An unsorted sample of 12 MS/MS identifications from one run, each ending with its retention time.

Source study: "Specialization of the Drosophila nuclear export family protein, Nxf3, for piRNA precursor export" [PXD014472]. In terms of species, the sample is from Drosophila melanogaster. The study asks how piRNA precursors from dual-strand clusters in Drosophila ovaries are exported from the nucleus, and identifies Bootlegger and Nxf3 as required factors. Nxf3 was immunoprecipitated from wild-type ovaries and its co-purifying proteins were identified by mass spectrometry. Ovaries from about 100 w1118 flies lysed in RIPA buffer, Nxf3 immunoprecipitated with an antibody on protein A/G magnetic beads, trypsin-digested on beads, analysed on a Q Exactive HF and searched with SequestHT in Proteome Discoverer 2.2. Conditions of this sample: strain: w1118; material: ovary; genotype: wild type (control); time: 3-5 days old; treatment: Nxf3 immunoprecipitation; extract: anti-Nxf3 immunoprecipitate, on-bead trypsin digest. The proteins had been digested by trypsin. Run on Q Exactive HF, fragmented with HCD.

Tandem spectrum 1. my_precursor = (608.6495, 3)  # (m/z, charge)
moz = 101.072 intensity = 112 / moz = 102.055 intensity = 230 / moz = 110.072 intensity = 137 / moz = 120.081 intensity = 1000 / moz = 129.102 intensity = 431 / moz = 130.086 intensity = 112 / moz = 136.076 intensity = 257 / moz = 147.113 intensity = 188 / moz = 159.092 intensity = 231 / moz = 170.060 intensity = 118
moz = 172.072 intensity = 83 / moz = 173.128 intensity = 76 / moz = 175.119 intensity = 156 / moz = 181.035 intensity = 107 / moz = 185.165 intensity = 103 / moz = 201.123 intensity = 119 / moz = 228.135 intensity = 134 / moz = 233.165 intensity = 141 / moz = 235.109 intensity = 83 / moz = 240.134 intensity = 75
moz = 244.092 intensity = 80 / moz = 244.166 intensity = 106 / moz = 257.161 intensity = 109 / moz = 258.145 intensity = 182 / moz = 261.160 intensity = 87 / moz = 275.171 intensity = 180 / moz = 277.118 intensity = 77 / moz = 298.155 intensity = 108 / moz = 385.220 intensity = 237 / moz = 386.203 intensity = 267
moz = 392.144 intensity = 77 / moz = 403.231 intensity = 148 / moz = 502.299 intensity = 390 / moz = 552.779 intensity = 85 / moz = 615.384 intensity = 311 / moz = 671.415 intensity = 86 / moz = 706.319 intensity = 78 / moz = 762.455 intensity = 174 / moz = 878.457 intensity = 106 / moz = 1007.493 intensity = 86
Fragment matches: 120.081 Imm-F | 129.102 y1-H2O | 502.299 y4 | 615.384 y5 | 386.203 y3-NH3 | 385.220 y3-H2O | 159.092 Imm-W | 102.055 Imm-E | 147.113 y1 | 258.145 y2-NH3 | 275.171 y2 | 762.455 y6 | 403.231 y3 | 233.165 internal FL-CO | 228.135 internal LN | 130.086 y1-NH3 | 101.072 Imm-Q | 257.161 y2-H2O | 298.155 b2-NH3 | 261.160 internal FL | 244.092 internal NE | 706.319 b5 | 392.144 internal DFE | 277.118 internal FE
Suggested sequence: WKDFELNEFLVQQK
Probability: 99%
RT (min): 59.2

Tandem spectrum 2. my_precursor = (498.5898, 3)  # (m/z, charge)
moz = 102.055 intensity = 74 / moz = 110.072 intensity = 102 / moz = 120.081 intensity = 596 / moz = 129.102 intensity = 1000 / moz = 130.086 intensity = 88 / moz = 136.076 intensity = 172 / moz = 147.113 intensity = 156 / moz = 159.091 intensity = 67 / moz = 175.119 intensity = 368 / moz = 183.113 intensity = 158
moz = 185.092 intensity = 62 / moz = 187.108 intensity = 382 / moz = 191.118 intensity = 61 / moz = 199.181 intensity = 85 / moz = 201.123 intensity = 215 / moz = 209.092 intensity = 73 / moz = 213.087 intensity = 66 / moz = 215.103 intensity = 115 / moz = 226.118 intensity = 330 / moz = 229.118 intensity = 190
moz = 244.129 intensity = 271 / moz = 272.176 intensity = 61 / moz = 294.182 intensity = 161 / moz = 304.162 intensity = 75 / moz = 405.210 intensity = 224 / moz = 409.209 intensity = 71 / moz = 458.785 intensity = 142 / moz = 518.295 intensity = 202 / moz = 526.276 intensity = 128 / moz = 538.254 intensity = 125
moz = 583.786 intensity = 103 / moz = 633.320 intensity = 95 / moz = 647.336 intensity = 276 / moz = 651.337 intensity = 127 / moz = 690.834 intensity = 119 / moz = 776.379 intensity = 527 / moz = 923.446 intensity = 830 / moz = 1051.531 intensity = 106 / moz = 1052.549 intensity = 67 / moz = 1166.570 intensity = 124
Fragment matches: 923.446 y7 | 120.081 Imm-F | 776.379 y6 | 187.108 internal DV-CO | 175.119 y1 | 647.336 y5 | 244.129 internal DK | 405.210 y3 | 201.123 a2 | 518.295 y4 | 229.118 b2 | 526.276 y8^2 | 1166.570 y9 | 690.834 y11^2 | 215.103 internal DV | 583.786 y9^2 | 633.320 y10^2 | 304.162 y2 | 102.055 Imm-E
Suggested sequence: IDVDKFEELTER
Probability: 99%
RT (min): 47.6

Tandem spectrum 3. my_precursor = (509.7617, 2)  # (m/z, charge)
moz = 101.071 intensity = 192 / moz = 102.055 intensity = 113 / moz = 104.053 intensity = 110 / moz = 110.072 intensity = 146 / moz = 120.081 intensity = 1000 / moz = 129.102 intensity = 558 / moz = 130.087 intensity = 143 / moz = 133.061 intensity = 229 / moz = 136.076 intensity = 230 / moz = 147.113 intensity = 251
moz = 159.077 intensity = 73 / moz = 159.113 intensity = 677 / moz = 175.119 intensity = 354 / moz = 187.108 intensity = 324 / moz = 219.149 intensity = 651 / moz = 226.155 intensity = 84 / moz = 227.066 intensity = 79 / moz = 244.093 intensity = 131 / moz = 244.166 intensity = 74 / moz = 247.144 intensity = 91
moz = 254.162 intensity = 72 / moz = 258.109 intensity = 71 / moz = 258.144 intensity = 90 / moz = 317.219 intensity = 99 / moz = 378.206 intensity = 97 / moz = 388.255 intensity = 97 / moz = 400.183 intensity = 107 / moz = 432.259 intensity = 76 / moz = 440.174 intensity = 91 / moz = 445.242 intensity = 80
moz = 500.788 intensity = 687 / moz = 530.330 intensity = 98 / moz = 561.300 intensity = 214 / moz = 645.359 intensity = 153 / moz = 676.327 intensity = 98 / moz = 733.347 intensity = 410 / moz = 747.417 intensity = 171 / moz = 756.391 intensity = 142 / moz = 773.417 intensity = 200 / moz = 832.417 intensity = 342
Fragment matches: 159.113 a2 | 733.347 y7 | 175.119 y1 | 832.417 y8 | 187.108 b2 | 561.300 y5 | 244.093 internal GDA | 102.055 Imm-E | 676.327 y6 | 258.144 internal AVS
Suggested sequence: SVVGDAVSER
Probability: 99%
RT (min): 26.1

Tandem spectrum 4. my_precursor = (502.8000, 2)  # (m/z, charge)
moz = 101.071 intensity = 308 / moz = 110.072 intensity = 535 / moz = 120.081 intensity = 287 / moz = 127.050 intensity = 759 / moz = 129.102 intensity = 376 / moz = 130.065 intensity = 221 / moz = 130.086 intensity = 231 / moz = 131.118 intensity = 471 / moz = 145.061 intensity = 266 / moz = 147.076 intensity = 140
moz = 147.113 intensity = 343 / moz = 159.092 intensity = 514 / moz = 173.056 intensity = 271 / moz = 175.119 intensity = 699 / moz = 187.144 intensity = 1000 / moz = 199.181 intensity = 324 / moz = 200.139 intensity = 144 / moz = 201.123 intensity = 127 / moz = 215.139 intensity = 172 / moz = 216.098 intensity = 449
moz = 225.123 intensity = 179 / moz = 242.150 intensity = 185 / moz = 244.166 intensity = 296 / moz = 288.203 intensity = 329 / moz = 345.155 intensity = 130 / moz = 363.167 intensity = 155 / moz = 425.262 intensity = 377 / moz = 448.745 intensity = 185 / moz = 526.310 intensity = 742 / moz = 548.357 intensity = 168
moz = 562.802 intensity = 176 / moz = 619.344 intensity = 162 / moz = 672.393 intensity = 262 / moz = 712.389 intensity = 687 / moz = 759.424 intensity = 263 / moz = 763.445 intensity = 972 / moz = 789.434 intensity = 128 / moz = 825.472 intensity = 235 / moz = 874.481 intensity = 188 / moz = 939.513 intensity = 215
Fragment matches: 763.445 y6 | 175.119 y1 | 288.203 y2 | 101.071 Imm-Q | 120.081 Imm-F | 874.481 y7-NH3 | 242.150 b2 | 225.123 b2-NH3 | 548.357 y4 | 363.167 internal SQF | 345.155 internal SQF-H2O
Suggested sequence: LQSQFILR
Probability: 99%
RT (min): 40.3

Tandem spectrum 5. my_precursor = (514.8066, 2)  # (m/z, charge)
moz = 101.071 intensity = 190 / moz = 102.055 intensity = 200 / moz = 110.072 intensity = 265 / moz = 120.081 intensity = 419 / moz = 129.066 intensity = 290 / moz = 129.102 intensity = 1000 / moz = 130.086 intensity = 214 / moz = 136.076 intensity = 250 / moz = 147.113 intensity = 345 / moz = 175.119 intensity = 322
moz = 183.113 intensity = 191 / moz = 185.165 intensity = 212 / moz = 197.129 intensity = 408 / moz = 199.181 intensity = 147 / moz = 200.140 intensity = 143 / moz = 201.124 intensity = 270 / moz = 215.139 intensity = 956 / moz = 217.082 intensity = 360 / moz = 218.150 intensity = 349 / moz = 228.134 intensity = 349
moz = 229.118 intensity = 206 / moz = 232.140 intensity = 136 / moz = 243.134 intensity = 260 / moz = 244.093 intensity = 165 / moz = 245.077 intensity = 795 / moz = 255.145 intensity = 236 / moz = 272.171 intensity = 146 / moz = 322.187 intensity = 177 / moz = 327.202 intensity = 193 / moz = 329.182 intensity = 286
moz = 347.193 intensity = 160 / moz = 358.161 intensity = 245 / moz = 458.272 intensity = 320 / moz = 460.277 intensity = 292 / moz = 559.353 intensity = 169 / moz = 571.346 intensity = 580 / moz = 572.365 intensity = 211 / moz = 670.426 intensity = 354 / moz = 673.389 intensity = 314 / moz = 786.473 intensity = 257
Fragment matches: 129.102 y1-H2O | 215.139 a2 | 218.150 y2 | 147.113 y1 | 673.389 y6 | 460.277 y4 | 329.182 y3-H2O | 201.124 y2-NH3 | 243.134 b2 | 786.473 y7 | 130.086 y1-NH3 | 102.055 a1 | 327.202 internal LNV | 347.193 y3 | 200.140 y2-H2O
Suggested sequence: EILNVLEAK
Probability: 99%
RT (min): 47.4

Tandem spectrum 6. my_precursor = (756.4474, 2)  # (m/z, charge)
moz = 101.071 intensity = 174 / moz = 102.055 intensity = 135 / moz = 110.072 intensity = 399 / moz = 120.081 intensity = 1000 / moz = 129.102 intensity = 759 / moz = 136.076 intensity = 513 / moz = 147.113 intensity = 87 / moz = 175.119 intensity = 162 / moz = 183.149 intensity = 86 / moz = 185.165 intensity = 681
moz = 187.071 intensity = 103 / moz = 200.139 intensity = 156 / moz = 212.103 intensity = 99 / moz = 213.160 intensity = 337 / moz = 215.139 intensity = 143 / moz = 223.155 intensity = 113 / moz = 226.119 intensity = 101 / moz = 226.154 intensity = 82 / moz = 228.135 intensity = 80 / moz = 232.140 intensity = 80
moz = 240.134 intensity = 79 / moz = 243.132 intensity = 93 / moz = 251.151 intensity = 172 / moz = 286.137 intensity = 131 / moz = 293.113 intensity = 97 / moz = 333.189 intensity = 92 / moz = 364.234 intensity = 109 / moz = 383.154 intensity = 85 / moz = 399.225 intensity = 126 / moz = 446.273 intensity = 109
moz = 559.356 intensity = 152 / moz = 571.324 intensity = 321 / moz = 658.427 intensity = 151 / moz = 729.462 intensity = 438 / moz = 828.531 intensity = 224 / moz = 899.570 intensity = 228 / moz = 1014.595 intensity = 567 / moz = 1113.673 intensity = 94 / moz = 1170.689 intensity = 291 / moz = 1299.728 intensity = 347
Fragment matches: 185.165 a2 | 1014.595 y10 | 729.462 y7 | 1299.728 y13 | 213.160 b2 | 1170.689 y12 | 899.570 y9 | 828.531 y8 | 175.119 y1 | 559.356 y5 | 658.427 y6 | 215.139 internal IE-CO | 102.055 Imm-E | 286.137 internal EGV | 399.225 b4 | 446.273 y4 | 187.071 internal EG | 1113.673 y11 | 243.132 internal IE | 333.189 y3
Suggested sequence: VIEGVDAVAVILGTR
Probability: 99%
RT (min): 70.9

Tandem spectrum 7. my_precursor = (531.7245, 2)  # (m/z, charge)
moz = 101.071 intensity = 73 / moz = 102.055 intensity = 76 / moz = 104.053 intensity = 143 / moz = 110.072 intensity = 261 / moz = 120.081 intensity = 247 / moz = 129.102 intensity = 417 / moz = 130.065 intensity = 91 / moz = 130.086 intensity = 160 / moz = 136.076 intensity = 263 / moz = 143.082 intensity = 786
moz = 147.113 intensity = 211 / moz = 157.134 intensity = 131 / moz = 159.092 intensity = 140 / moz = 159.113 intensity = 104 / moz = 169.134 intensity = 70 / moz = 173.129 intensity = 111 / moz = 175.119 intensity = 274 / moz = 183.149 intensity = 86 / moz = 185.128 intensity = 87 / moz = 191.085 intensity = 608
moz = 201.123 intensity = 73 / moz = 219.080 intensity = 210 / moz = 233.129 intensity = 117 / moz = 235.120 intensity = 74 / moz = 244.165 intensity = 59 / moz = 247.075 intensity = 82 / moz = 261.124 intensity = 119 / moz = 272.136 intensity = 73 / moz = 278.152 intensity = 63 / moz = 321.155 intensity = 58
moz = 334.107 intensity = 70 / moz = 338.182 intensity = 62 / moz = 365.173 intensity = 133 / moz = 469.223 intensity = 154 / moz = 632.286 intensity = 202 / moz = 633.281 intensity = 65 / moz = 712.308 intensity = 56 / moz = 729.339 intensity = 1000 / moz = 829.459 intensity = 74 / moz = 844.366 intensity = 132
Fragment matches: 729.339 y5 | 191.085 a2 | 175.119 y1 | 136.076 Imm-Y | 219.080 b2 | 632.286 y4 | 469.223 y3 | 104.053 Imm-M | 365.173 y5^2 | 844.366 y6 | 261.124 internal PY | 233.129 internal PY-CO | 247.075 internal MD | 334.107 b3 | 338.182 y2 | 321.155 y2-NH3 | 712.308 y5-NH3
Suggested sequence: SMDPYMYR
Probability: 99%
RT (min): 35.0

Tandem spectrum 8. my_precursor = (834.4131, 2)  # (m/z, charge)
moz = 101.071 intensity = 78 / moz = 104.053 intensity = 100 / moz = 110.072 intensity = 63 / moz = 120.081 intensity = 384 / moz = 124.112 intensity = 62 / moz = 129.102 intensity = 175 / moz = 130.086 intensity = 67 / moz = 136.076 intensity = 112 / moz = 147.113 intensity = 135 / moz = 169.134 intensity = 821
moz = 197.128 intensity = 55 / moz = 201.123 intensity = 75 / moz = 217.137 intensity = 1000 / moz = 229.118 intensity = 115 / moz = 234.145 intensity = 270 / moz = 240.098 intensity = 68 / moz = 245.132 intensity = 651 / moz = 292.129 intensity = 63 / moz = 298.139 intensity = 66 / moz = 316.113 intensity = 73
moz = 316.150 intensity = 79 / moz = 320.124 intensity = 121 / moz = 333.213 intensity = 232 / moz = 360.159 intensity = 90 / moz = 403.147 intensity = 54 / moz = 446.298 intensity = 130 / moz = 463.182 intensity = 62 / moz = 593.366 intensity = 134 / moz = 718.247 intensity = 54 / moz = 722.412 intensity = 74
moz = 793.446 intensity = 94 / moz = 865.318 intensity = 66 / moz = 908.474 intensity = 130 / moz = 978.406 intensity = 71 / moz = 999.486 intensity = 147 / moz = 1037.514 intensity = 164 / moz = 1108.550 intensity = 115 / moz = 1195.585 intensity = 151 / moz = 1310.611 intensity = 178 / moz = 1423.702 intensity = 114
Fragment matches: 217.137 a2 | 245.132 b2 | 120.081 Imm-F | 234.145 y2 | 333.213 y3 | 1310.611 y12 | 129.102 y1-H2O | 1037.514 y9 | 1195.585 y11 | 147.113 y1 | 593.366 y5 | 446.298 y4 | 908.474 y8 | 229.118 internal LD | 1108.550 y10 | 1423.702 y13 | 104.053 Imm-M | 793.446 y7 | 360.159 internal MLD | 316.150 internal LDS | 201.123 internal LD-CO | 722.412 y6 | 316.113 internal AED | 130.086 y1-NH3 | 298.139 internal LDS-H2O | 463.182 internal DAEF | 403.147 internal DSAE
Suggested sequence: LMLDSAEDAEFIVSK
Probability: 99%
RT (min): 59.0

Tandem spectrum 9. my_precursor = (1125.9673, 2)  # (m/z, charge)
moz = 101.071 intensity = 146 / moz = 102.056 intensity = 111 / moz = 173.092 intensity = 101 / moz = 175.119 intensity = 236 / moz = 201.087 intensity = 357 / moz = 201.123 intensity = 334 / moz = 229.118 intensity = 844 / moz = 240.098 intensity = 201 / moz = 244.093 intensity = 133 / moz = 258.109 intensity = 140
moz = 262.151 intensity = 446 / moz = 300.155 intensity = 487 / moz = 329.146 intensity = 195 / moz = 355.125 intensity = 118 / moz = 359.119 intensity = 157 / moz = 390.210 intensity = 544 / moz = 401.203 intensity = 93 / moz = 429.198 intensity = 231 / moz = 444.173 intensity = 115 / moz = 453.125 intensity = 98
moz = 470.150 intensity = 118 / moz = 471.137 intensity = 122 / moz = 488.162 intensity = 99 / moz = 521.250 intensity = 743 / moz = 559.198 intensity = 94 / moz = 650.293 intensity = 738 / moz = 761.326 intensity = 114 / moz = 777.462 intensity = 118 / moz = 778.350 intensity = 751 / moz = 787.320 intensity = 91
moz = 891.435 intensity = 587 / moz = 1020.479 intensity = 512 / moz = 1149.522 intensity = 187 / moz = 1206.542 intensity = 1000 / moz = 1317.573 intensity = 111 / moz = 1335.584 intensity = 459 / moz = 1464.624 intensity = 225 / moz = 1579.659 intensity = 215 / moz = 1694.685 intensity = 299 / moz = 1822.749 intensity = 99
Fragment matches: 1206.542 y10 | 229.118 b2 | 778.350 y6 | 521.250 y4 | 650.293 y5 | 891.435 y7 | 390.210 y3 | 1020.479 y8 | 300.155 b3 | 1335.584 y11 | 262.151 y2 | 201.087 internal EA | 201.123 a2 | 1694.685 y14 | 175.119 y1 | 429.198 b4 | 1464.624 y12 | 1579.659 y13 | 240.098 internal EQ-H2O | 329.146 internal AEQ | 1149.522 y9 | 359.119 internal QDD | 101.071 Imm-Q | 258.109 internal EQ | 244.093 internal QD | 444.173 internal AEQD | 761.326 y6-NH3 | 102.056 Imm-E | 1317.573 y11-H2O | 173.092 internal EA-CO | 1822.749 y15 | 488.162 internal EQDD | 401.203 a4
Suggested sequence: VEAEQDDEEGEELQEMQSR
Probability: 99%
RT (min): 37.9

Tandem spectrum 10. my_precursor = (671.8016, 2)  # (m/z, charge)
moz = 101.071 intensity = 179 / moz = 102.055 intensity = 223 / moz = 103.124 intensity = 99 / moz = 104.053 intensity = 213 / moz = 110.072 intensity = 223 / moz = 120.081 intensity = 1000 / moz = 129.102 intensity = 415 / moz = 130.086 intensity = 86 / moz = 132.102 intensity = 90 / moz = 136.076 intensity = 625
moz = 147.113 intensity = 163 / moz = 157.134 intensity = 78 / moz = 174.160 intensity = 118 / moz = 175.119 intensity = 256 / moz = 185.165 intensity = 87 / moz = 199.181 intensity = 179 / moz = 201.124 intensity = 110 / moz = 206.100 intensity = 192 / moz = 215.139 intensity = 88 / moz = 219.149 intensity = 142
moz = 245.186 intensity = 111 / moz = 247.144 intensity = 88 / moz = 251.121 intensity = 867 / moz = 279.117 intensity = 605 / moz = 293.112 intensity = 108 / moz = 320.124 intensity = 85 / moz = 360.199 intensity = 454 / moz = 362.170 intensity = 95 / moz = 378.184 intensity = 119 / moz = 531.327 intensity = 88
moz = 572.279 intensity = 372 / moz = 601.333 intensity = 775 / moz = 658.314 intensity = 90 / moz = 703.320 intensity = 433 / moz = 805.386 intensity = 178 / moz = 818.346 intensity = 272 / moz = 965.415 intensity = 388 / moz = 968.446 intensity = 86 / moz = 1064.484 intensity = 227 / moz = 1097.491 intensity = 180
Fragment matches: 120.081 Imm-F | 251.121 a2 | 279.117 b2 | 360.199 y4 | 703.320 y7 | 965.415 y9 | 572.279 y6 | 818.346 y8 | 175.119 y1 | 1064.484 y10 | 104.053 Imm-M | 219.149 internal FV-CO | 378.184 b3 | 362.170 internal VFD | 247.144 internal FV
Suggested sequence: MFVFDMPDGGAR
Probability: 99%
RT (min): 57.1

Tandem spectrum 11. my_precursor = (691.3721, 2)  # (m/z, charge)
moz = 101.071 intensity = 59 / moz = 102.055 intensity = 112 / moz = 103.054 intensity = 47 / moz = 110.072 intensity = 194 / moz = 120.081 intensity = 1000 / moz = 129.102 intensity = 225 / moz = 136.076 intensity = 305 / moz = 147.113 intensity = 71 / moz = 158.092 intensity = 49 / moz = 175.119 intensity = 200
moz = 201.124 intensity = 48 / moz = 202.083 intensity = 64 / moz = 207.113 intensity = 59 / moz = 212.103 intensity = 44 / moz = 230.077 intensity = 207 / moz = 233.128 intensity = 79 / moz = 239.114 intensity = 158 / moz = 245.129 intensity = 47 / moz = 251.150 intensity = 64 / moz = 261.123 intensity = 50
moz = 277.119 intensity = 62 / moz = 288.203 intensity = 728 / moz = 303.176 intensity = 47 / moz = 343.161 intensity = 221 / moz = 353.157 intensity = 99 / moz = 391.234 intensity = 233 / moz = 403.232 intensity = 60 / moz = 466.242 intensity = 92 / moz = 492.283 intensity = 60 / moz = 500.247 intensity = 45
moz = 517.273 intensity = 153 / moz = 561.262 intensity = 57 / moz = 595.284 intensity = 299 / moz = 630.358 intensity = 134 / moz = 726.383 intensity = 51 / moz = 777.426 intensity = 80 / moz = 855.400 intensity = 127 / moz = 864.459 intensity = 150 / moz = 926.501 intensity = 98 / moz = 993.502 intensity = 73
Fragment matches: 120.081 Imm-F | 136.076 Imm-Y | 391.234 y3 | 129.102 y1-H2O | 343.161 b3 | 230.077 b2 | 926.501 y8 | 147.113 y1 | 202.083 a2 | 492.283 y4 | 726.383 y6
Suggested sequence: NDLLSLYATPFK
Probability: 99%
RT (min): 64.6

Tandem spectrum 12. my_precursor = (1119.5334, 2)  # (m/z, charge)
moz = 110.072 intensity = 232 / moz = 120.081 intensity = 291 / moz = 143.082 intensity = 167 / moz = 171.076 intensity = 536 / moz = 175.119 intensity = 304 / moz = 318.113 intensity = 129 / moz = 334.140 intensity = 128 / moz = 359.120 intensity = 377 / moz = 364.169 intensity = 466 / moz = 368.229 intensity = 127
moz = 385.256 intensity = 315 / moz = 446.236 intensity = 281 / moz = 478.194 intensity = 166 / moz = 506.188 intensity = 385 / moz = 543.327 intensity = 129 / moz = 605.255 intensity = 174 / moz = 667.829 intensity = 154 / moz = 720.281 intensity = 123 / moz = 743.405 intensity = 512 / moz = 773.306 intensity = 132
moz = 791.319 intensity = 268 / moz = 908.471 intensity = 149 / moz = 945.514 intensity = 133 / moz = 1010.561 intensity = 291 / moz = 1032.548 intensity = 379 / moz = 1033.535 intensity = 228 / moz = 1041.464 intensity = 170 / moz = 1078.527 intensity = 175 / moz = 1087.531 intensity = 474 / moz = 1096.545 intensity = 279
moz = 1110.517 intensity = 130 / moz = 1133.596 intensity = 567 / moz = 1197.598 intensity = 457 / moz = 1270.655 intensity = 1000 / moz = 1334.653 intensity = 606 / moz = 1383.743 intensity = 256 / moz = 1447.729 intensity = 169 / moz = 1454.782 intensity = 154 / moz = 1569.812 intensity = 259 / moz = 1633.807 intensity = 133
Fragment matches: 1270.655 y12-CH4SO | 1334.653 y12 | 1133.596 y11-CH4SO | 1087.531 parent-CH4SO^2 | 1197.598 y11 | 506.188 b5 | 1032.548 y10-CH4SO | 359.120 b4 | 385.256 y3 | 175.119 y1 | 120.081 Imm-F | 1096.545 y10 | 791.319 b8 | 1569.812 y15-CH4SO | 1383.743 y13-CH4SO | 110.072 Imm-H | 1078.527 y10-H2O | 605.255 b6 | 1041.464 b10 | 1447.729 y13 | 478.194 a5 | 1454.782 y14-CH4SO | 667.829 y12^2 | 908.471 y8 | 1633.807 y15 | 945.514 y9-CH4SO | 773.306 b8-H2O | 1110.517 parent-H2O^2 | 543.327 y5 | 334.140 internal ADF | 368.229 y3-NH3 | 720.281 b7
Suggested sequence: GDADFVDAIHTSTFAM(ox)GTPIR
Probability: 99%
RT (min): 55.3